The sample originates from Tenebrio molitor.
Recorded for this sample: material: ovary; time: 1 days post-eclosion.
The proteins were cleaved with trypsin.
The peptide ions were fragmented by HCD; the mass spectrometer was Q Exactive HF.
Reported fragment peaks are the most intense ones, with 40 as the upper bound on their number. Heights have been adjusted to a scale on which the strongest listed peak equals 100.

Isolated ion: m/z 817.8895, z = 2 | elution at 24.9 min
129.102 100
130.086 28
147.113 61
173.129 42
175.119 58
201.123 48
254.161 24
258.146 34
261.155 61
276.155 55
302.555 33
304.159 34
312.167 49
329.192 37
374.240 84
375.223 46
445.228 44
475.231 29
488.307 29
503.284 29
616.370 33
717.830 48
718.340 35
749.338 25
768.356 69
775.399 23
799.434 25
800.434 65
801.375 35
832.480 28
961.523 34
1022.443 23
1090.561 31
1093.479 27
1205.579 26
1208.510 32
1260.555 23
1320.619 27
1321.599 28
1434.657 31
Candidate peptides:
#1 VTNDDEESEKIVEK (prob. 99%)
PTMs: none; Elemental formula: C67H111N17O30; Calculated mass: 1633.7683 Da; Explained intensity: 48%; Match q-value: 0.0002; Order taken from the database: S8-K10
Fragment matches:
129.10,y1-H2O
768.36,y13++
147.11,y1
276.16,y2
717.83,y12++
201.12,b2
375.22,y3
173.13,a2
961.52,y8
258.15,y2-H2O
1434.66,y12
1090.56,y9
488.31,y4
832.48,y7
130.09,y1-NH3
1320.62,y11
1205.58,y10
1260.56,b11